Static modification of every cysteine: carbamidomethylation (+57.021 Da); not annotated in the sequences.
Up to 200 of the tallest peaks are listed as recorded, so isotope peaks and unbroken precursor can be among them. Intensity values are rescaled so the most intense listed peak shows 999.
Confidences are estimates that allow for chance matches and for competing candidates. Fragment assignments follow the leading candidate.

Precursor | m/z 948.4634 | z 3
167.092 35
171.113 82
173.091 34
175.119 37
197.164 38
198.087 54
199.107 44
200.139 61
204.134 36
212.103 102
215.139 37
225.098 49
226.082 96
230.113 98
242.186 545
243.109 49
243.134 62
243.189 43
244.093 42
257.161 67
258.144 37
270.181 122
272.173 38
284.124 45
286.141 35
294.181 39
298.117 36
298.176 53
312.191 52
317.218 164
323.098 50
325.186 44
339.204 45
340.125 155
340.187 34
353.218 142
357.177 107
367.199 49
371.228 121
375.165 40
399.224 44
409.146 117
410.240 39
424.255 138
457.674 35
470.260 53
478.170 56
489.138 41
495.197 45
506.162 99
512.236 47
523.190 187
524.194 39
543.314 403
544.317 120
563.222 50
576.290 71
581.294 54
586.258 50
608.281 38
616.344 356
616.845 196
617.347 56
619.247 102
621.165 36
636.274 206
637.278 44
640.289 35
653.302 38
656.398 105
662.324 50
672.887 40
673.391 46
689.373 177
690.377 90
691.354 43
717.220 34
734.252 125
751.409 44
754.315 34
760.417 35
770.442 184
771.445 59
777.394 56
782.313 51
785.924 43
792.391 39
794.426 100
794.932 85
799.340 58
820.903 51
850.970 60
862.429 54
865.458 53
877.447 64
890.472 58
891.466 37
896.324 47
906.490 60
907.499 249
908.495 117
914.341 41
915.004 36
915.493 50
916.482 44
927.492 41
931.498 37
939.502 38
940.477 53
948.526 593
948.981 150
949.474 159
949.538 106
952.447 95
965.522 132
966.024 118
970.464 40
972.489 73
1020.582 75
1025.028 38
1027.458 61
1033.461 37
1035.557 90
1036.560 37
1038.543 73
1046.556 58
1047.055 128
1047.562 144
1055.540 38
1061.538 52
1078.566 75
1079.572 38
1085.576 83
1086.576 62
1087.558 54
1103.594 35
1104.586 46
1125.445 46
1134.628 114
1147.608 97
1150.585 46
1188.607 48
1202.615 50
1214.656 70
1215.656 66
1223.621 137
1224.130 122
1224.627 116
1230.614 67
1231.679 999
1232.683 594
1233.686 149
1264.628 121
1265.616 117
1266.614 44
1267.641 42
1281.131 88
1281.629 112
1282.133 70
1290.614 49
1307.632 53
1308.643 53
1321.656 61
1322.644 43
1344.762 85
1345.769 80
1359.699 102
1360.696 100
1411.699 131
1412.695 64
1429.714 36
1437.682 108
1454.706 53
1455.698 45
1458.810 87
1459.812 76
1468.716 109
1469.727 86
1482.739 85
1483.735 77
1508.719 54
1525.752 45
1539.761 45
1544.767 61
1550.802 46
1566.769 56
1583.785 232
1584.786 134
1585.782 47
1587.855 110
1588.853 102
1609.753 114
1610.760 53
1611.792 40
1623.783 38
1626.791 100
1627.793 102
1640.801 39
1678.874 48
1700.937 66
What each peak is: y3 (317.218), y5 (543.314), y6 (656.398), y7 (770.442), y8 (907.499), y9 (1020.582), y10 (1134.628), y11 (1231.679), y11^2+ (616.344), y12 (1344.762), y12^2+ (672.887), y13 (1458.810), y14 (1587.855), y14^2+ (794.426), y15 (1700.937), y15^2+ (850.970), y16^2+ (915.004), y17^2+ (965.522), y18^2+ (1047.055), y19^2+ (1103.594), b2 (243.109), b7 (914.341), y2-H2O (242.186), y8-NH3 (890.472), y11-NH3 (1214.656), y16-NH3^2+ (906.490), y18-NH3^2+ (1038.543), b2-H2O (225.098), b2-NH3 (226.082), b3-NH3 (340.125), b5-NH3 (621.165), b6-H3PO4 (653.302), b6-NH3 (734.252), b7-H2O (896.324), b9-H2O (1125.445), b20-H3PO4^2+ (1150.585), PEG internal (284.124), NLP internal (325.186), LPE internal (340.187), IEN internal (357.177), IENL internal (470.260), PNIHN internal (576.290), PNIHNL internal (689.373), y2-H2O isotope (243.189), y5 isotope (544.317), y11^2+ isotope (616.845), y11^2+ 2nd isotope (617.347), y12^2+ isotope (673.391), PNIHNL internal isotope (690.377), y7 isotope (771.445), y14^2+ isotope (794.932), y8-NH3 isotope (891.466), y8 isotope (908.495), y16^2+ isotope (915.493), y17^2+ isotope (966.024), y18^2+ isotope (1047.562), y11-NH3 isotope (1215.656), y11 isotope (1232.683), y11 2nd isotope (1233.686), y12 isotope (1345.769), y13 isotope (1459.812), y14 isotope (1588.853)
Peptide candidates:
  QNNS[Phospho]NLYTQIENLPNIHNLPEGLK - confident
Mods: phosphorylation on S4 | Calculated mass: 2842.3651 Da | Intensity explained: 44% | Bond coverage: 17 of 23 | Precursor neutral mass: 2842.368 Da | Order taken from the database: Q1-N2, N3-N5, P20-E21, G22-K24

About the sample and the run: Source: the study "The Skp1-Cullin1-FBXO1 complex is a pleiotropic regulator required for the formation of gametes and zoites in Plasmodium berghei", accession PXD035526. This one is from Plasmodium berghei anka. The study examines the role of the SKP1/Cullin1/FBXO1 E3 ubiquitin ligase complex across Plasmodium berghei development. These runs are anti-HA co-immunoprecipitations of HA-tagged complex components (for example RBX1, SKP1, FBXO1, FBXL2, CDPK1) from purified gametocytes or ookinetes, compared with untagged wild-type controls, to identify interacting proteins. Experimental condition: strain: ANKA; extract: anti-HA co-immunoprecipitation.